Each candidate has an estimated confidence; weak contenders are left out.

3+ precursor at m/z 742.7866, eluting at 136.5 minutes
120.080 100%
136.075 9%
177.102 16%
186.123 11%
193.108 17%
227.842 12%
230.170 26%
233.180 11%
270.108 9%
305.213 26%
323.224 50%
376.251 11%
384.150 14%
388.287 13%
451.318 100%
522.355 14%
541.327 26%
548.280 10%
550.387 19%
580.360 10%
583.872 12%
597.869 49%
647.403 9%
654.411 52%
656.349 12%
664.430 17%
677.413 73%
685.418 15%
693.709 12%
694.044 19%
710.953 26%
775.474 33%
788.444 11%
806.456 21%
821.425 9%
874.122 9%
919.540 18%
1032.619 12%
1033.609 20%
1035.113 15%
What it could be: {"[+304.2071]-NK[+304.2071]ETLIIEPEK[+304.2071]": "99%"}
Elemental formula: C82[13C]21H175N17[15N]6O29
Monoisotopic mass: 2225.3453 Da
Explained intensity: 48%
Bond coverage: 7 of 10
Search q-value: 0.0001
Protein match: Protein phosphatase 1 regulatory subunit 12A (PPP1R12A, O14974)
Organism: Homo sapiens
Order taken from the database: N1-T4
Peak identities:
120.080 100% [unassigned]
136.075 9% [unassigned]
177.102 16% [unassigned]
186.123 11% [unassigned]
193.108 17% [unassigned]
227.842 12% [unassigned]
230.170 26% [unassigned]
233.180 11% [unassigned]
270.108 9% [unassigned]
305.213 26% [whole tag]
323.224 50% [unassigned]
376.251 11% [unassigned]
384.150 14% [unassigned]
388.287 13% [unassigned]
451.318 100% [y1+]
522.355 14% [unassigned]
541.327 26% [b4++]
548.280 10% [unassigned]
550.387 19% [unassigned]
580.360 10% [y2+]
583.872 12% [unassigned]
597.869 49% [b5++]
647.403 9% [unassigned]
654.411 52% [b6++]
656.349 12% [unassigned]
664.430 17% [unassigned]
677.413 73% [y3+]
685.418 15% [unassigned]
693.709 12% [unassigned]
694.044 19% [unassigned]
710.953 26% [b7++]
775.474 33% [b8++]
788.444 11% [y4-H2O+]
806.456 21% [y4+]
821.425 9% [unassigned]
874.122 9% [unassigned]
919.540 18% [y5+]
1032.619 12% [y6+]
1033.609 20% [unassigned]
1035.113 15% [unassigned]

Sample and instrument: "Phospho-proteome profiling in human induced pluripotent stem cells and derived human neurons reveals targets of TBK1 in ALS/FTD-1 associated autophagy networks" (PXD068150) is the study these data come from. Sample source (organism): Homo sapiens. Sample details: method: TMTpro 18-plex, Orbitrap HCD MS2. Digestion of the proteins employed trypsin. Precursors were fragmented using HCD.